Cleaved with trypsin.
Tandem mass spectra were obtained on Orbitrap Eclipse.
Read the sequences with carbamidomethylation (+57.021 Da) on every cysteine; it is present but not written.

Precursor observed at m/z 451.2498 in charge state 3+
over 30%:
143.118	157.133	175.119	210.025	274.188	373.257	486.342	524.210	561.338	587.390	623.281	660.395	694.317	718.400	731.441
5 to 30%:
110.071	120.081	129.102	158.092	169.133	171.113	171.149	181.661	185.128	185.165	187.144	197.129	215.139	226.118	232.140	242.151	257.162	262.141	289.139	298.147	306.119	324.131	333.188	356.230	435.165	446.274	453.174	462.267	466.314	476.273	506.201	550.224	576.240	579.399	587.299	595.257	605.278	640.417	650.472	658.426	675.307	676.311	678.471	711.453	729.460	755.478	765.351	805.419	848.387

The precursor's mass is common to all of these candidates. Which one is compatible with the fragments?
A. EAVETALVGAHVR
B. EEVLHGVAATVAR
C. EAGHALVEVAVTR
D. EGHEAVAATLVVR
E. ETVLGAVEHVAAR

D
Number of matched b and y ions: 3 for A, 2 for B, 2 for C, 13 for D and 1 for E.

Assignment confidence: confident, 99%
Peak labels: 110.071 H immonium, 143.118 internal-AV-CO, 158.092 y1-NH3, 171.113 internal-AV, 175.119 y1, 187.144 internal-TL-CO, 197.129 internal-TL-H2O, 215.139 internal-TL, 242.151 internal-AVA, 257.162 y2-NH3, 274.188 y2, 306.119 b3-H2O, 324.131 b3, 356.230 y3-NH3, 373.257 y3, 435.165 b4-H2O, 453.174 b4, 486.342 y4, 506.201 b5-H2O, 524.210 b5, 587.390 y5, 623.281 b6, 640.417 y6-H2O, 658.426 y6, 676.311 b7-H2O, 694.317 b7, 711.453 y7-H2O, 729.460 y7, 765.351 b8, 848.387 b9-H2O